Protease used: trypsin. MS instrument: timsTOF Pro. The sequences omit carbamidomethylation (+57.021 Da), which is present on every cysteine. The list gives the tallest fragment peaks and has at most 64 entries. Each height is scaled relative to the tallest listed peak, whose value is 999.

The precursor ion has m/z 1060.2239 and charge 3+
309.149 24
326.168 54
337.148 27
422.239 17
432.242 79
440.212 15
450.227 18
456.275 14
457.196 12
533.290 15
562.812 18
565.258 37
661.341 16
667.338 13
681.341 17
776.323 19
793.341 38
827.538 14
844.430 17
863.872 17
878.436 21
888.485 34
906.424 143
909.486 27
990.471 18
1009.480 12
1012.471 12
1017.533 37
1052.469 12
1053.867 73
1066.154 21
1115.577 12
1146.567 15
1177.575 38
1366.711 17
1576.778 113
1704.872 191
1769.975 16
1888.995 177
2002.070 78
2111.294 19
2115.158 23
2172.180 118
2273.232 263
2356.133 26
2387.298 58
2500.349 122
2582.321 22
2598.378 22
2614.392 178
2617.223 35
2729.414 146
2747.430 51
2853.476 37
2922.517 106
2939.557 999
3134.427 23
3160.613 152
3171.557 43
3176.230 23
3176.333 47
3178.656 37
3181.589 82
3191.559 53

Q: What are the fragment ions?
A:
mz,ion
432.24,y4+
533.29,y5+ +T
661.34,y6+ +Q
888.49,y8+ +VQ
1146.57,y10+ +EE
1576.78,y14+
1704.87,y15+ +K
909.49,y16++ +L
1889.00,y17+ +A
2002.07,y18+ +I
2115.16,y19+ +I
2172.18,y20+ +G
2273.23,y21+ +T
2500.35,y23+ +NI
2614.39,y24+ +N
2729.41,y25+ +D
2939.56,y27+ +PL
337.15,b3+ +[Gln->pyro-Glu]-QQP
450.23,b4+ +L
565.26,b5+ +D
793.34,b7+ +NN
906.42,b8+ +I
1177.58,b11+ +TGI
2747.43,b25+
844.43,y15-NH3++
2922.52,y27-NH3+
776.32,b7-NH3+
309.15,a3+
422.24,a4+
878.44,a8+
3178.66,precursor+
326.17,internal-PLD
440.21,internal-PLDN
667.34,internal-PLDNNI

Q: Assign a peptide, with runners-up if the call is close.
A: [Gln->pyro-Glu]-QQPLDNNITGIIALKPAVYEEVQQTPSTK [0.99]

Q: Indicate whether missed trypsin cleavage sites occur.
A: There are none.

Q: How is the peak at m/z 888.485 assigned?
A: m/z 888.485: y8+, the last 8 residues (VQQTPSTK), charge 1+.